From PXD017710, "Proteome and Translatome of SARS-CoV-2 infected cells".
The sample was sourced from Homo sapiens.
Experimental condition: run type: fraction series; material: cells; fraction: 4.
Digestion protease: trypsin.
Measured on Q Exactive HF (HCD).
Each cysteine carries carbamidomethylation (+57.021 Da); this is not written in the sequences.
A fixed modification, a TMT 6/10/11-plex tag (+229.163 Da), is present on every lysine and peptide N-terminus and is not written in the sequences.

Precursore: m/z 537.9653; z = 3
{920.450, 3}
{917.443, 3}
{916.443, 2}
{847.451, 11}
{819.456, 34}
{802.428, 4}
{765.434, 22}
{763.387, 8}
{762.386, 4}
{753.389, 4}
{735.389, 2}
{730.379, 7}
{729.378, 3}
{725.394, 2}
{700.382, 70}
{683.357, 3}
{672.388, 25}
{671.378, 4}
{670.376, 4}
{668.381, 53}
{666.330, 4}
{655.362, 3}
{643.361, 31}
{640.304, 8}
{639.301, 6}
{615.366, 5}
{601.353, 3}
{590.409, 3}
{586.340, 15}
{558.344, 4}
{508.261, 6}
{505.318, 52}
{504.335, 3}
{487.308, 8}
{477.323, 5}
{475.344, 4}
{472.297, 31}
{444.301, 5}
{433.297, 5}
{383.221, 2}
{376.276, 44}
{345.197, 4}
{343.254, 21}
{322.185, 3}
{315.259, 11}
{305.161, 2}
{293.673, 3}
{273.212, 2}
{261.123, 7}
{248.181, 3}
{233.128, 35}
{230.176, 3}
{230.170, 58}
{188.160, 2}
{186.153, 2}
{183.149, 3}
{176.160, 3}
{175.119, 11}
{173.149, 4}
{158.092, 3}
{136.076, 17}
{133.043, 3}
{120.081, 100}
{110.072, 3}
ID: LENGGFPYEK
Probability correct: 99%
Chemical formula: C69[13C]8H116N14[15N]2O21
Cleavages seen: 9 of 9
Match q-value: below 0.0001
Species: Homo sapiens
Stretches of unproven order: none
Interpreted peaks:
120.081: imm. F
136.076: imm. Y
230.170: intact tag
233.128: internal PY-CO
261.123: internal PY
315.259: a(1)
343.254: b(1)
376.276: y(1)
383.221: y(4) 2+
444.301: a(2)
472.297: b(2)
487.308: y(2)-H2O
505.318: y(2)
558.344: a(3)
586.340: b(3)
615.366: a(4)
643.361: b(4)
668.381: y(3)
672.388: a(5)
683.357: b(5)-NH3
700.382: b(5)
765.434: y(4)
819.456: a(6)
847.451: b(6)